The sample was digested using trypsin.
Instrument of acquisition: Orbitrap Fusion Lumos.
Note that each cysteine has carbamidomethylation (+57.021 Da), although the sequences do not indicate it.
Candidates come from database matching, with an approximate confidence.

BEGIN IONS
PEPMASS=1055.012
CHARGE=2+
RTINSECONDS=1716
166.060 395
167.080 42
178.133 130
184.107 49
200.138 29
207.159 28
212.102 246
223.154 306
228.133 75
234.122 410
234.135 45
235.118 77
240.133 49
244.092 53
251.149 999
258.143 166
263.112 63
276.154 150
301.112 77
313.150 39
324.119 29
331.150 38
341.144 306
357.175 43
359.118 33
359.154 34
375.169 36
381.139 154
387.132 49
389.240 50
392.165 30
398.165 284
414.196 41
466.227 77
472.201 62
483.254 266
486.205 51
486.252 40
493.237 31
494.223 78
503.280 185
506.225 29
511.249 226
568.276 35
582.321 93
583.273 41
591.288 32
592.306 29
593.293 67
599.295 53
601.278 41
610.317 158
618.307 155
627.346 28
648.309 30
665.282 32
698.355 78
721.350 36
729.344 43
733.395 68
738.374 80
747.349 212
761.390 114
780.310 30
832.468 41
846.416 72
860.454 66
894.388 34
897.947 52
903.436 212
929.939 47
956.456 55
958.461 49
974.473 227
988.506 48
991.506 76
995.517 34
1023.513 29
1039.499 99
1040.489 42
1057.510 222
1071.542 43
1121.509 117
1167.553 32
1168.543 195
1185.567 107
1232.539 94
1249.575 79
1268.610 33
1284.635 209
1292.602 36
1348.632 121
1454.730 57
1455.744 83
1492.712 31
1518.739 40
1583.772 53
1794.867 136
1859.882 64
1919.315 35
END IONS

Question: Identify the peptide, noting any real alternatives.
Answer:
1. LHPNEGIVQM[Oxidation]AGVEDNLEK (almost certain, 99%)

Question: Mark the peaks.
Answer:
* 276.154 = y2
* 389.240 = y3
* 503.280 = y4
* 618.307 = y5
* 747.349 = y6
* 846.416 = y7
* 903.436 = y8
* 974.473 = y9
* 1121.509 = y10
* 1249.575 = y11
* 1348.632 = y12
* 1518.739 = y14
* 929.939 = y17++
* 251.149 = b2
* 591.288 = b5
* 648.309 = b6
* 761.390 = b7
* 860.454 = b8
* 988.506 = b9
* 568.276 = b10++
* 258.143 = y2-H2O
* 486.252 = y4-NH3
* 601.278 = y5-NH3
* 729.344 = y6-H2O
* 956.456 = y9-H2O
* 1057.510 = y10-CH4SO
* 1185.567 = y11-CH4SO
* 1232.539 = y11-NH3
* 1284.635 = y12-CH4SO
* 1794.867 = y17-CH4SO
* 897.947 = y17-CH4SO++
* 223.154 = a2
* 733.395 = a7
* 832.468 = a8
* 228.133 = internal AGV
* 301.112 = internal NEG
* 341.144 = internal PNE
* 357.175 = internal NLE
* 359.118 = internal EDN
* 375.169 = internal VQM[Oxidation]
* 398.165 = internal PNEG
* 414.196 = internal NEGI
* 472.201 = internal EDNL
* 511.249 = internal PNEGI
* 610.317 = internal PNEGIV